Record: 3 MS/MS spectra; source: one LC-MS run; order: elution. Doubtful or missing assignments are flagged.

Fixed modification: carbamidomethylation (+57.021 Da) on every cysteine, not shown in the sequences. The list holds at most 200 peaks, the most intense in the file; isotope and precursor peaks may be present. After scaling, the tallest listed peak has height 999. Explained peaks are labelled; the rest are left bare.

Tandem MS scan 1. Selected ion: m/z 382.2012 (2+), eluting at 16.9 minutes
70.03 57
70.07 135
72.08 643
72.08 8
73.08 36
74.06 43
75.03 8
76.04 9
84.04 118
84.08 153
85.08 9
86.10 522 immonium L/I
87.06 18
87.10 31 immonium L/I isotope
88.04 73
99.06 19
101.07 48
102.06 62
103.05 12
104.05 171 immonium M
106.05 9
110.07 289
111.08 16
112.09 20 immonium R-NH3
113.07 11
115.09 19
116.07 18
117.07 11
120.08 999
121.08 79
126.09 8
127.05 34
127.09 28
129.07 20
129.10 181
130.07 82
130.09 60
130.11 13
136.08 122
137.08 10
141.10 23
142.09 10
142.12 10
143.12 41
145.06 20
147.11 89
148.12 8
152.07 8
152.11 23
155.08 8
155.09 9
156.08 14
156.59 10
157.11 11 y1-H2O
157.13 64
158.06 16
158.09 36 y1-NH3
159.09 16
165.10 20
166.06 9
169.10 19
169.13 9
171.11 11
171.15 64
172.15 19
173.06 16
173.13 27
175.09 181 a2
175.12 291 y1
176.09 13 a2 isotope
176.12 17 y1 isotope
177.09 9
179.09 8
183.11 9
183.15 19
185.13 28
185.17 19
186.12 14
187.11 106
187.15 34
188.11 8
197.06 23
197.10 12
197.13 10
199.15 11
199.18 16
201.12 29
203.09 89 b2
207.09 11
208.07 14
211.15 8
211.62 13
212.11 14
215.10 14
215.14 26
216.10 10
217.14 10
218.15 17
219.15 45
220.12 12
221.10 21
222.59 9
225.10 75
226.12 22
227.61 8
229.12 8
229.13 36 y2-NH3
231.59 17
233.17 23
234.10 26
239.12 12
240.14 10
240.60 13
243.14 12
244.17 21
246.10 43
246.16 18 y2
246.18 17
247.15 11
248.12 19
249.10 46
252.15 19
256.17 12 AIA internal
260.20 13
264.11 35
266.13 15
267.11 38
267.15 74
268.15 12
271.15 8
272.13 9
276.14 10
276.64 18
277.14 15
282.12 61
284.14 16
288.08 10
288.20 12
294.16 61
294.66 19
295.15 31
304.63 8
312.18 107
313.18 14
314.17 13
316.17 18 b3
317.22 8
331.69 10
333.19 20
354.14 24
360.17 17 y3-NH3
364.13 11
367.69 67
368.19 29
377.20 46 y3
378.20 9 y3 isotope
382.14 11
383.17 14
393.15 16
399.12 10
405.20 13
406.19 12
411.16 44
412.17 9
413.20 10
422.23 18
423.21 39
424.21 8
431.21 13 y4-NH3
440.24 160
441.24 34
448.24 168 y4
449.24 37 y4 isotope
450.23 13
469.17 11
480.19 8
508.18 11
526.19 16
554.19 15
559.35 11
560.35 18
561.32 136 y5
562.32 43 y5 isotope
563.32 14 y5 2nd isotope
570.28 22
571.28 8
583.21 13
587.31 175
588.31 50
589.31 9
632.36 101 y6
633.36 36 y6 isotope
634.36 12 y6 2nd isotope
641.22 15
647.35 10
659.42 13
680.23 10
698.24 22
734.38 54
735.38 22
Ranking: {"MAIAMAR": "80%", "MALAMAR": "10%"}

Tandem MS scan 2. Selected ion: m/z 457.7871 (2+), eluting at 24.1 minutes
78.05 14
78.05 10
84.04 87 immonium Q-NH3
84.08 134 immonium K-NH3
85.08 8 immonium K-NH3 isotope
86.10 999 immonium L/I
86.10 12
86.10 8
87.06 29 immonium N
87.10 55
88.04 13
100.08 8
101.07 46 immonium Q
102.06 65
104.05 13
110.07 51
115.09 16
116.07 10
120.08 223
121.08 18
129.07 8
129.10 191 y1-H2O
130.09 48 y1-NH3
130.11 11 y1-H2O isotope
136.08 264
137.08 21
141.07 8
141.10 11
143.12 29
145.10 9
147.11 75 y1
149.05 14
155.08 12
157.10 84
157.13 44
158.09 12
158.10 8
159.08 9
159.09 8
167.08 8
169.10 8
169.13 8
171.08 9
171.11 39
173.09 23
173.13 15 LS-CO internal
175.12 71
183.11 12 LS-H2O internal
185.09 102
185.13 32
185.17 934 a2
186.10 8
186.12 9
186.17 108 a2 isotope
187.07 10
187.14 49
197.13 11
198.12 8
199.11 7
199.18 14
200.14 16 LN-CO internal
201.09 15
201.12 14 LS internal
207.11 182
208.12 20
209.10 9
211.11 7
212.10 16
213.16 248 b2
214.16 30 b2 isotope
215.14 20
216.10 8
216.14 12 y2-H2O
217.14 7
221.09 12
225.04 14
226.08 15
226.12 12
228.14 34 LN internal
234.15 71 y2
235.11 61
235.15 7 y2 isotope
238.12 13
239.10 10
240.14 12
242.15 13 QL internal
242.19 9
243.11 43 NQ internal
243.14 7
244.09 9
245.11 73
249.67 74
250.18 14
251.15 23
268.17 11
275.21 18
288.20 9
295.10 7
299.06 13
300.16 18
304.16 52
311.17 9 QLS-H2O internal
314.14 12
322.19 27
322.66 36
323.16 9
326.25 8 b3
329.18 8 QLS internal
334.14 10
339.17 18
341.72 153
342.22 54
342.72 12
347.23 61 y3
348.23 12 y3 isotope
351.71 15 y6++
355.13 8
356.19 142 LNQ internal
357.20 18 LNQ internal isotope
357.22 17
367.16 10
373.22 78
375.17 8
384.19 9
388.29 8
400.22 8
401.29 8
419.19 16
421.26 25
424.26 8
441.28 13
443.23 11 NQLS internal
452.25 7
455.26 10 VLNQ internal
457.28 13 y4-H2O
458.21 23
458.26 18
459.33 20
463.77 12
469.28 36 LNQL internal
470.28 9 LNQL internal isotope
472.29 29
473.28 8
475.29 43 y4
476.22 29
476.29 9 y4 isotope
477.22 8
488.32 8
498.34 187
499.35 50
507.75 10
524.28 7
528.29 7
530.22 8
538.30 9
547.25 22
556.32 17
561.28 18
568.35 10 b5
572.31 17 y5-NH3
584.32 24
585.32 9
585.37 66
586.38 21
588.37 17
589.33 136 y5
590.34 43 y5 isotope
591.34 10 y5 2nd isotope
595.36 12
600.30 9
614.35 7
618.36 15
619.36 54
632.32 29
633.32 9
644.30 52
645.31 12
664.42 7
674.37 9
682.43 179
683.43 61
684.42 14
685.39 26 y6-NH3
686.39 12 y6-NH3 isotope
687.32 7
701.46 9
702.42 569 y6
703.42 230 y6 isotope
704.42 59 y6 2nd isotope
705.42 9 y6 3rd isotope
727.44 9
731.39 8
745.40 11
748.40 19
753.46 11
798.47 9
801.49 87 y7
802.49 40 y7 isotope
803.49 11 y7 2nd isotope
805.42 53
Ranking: {"LVLNQLSK": "99%"}
Calculated mass: 913.5597 Da; Matched intensity: 55%; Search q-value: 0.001

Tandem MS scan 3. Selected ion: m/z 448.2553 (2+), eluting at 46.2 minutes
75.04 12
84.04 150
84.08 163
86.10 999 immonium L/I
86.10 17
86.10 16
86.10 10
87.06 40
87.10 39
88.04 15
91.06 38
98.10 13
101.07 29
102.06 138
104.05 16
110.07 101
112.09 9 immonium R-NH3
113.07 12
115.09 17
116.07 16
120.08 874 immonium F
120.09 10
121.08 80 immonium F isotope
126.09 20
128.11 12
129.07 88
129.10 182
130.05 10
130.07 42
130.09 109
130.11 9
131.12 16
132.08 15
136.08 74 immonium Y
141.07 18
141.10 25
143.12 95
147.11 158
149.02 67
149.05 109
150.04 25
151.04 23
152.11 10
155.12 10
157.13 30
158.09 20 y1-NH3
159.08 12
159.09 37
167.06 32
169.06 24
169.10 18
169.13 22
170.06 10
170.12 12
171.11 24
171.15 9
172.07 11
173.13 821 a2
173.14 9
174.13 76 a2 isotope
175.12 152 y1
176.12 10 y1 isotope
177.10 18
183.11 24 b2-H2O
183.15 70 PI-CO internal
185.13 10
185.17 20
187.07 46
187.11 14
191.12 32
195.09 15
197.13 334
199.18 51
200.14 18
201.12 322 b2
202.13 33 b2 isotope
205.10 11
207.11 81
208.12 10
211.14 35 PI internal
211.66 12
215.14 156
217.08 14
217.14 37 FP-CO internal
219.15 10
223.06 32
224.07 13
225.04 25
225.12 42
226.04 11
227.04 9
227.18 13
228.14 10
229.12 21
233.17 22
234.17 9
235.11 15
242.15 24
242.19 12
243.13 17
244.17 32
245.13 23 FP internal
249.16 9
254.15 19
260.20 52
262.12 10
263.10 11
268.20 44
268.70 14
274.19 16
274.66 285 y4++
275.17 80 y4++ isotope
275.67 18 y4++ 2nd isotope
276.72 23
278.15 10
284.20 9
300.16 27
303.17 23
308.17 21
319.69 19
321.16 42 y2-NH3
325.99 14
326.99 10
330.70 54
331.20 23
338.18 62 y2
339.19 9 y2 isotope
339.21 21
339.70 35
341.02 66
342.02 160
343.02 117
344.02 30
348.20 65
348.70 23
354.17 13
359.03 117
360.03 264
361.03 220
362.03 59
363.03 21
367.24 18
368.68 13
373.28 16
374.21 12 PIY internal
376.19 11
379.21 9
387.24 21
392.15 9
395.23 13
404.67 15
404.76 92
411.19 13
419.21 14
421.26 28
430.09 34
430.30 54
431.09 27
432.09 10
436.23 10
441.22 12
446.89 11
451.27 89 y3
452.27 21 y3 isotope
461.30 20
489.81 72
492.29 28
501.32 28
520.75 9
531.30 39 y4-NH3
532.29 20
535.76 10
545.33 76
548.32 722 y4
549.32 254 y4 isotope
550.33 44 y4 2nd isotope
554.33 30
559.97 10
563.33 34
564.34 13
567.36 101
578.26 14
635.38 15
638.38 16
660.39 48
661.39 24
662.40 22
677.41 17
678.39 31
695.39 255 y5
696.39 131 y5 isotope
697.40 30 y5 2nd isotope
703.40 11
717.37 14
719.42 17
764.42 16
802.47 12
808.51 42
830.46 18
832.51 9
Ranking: {"SLFPIYR": "80%", "none of these": "20%"}

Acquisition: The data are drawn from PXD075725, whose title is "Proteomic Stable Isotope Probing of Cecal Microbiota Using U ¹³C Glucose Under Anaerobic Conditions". Proteomic stable isotope probing was used to identify active members of mouse cecal microbiota that assimilate carbon from glucose. Cecal microbiota were incubated anaerobically in deoxygenated M9 medium with 100% U-13C glucose, and proteins were analysed by metaproteomics to measure 13C incorporation. Proteins extracted from anaerobic cultures, FASP trypsin digestion (30 kDa filters), desalted; 1 µg peptides on XSelect CSH C18 nanoLC, 90 min gradient, Orbitrap Fusion DDA, HCD MS2 at 30,000 resolution, 5 m/z isolation window. Sample details: organism: mouse cecal microbiota; treatment: 100% U-13C glucose labelling; medium: deoxygenated M9 medium with 0.3 g/L sodium thioglycolate; setting: anaerobic incubation. Protein cleavage by trypsin. Instrument: Orbitrap Fusion Lumos; fragmentation: HCD.